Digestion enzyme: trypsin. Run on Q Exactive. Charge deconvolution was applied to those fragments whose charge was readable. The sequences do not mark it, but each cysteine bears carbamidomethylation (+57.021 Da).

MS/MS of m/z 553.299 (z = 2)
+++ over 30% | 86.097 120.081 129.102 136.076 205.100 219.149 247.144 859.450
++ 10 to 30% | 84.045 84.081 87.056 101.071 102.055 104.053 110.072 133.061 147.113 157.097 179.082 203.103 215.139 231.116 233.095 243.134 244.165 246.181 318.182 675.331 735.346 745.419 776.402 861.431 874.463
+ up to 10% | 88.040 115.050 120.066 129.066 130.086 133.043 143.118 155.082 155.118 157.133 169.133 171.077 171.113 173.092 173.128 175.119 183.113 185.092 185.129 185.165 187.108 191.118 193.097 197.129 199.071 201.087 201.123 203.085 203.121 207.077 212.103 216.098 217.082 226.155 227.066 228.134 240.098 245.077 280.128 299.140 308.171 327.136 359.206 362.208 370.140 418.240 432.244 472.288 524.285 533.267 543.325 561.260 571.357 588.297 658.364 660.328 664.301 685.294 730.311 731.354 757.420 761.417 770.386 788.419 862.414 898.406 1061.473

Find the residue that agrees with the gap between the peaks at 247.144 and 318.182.
The step is 71.038; alanine (A) has residue mass 71.037 and matches it.

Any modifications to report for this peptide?
The answer is no.

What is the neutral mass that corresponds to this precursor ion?
From (m/z − 1.00728) × 2 we get 1104.583 Da.

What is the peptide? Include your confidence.
FVALSTNEPK - 99%

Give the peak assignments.
120.081  imm(F)
219.149  a(2)
86.097  imm(L/I)
859.450  y(8)
129.102  y(1)-H2O
247.144  b(2)
675.331  y(6)
84.081  imm(K-NH3)
147.113  y(1)
244.165  y(2)
84.045  imm(E-H2O)
318.182  b(3)
102.055  imm(E)
87.056  imm(N)
130.086  y(1)-NH3
788.419  y(7)
588.297  y(5)
226.155  y(2)-H2O

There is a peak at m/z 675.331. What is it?
The annotation at m/z 675.331 is y(6), which stands for the last 6 residues (STNEPK), charge 1+.

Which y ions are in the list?
y1, y2, y5, y6, y7 and y8.

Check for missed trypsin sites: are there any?
Missed cleavages: none.